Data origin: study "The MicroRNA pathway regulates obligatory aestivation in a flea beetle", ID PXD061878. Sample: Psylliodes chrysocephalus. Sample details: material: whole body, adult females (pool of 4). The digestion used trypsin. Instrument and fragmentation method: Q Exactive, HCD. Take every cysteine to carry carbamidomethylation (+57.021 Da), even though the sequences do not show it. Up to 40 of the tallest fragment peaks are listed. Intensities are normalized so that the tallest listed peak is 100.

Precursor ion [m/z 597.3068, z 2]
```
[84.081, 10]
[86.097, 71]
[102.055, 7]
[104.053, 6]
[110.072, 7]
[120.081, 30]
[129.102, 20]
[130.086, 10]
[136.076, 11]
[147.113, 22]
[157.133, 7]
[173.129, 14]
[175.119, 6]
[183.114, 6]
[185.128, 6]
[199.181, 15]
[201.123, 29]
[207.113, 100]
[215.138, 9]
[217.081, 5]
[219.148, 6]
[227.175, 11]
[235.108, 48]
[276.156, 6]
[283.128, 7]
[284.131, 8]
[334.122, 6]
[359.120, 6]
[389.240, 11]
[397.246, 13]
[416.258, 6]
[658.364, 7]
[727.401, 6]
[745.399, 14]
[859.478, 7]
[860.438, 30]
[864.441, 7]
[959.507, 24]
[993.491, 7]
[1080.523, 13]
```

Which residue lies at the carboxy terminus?
It is lysine (K).

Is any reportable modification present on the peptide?
None to report.

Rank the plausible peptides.
SFVDQDIIEK (confidence 99%)

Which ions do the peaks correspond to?
y1 (147.113), y2 (276.156), y3 (389.240), y7 (860.438), y8 (959.507), b2 (235.108), y1-H2O (129.102), y1-NH3 (130.086), y6-H2O (727.401), a2 (207.113), II-CO internal (199.181), II internal (227.175), DQD internal (359.120), imm K-NH3 (84.081), imm L/I (86.097), imm E (102.055), imm F (120.081)

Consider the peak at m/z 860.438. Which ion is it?
You are looking at y7 at m/z 860.438, which corresponds to the last 7 residues (DQDIIEK), charge 1+.

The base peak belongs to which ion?
The ion a2 accounts for m/z 207.113: the first 2 residues (SF), charge 1+, minus CO.

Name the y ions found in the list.
y1, y2, y3, y7 and y8.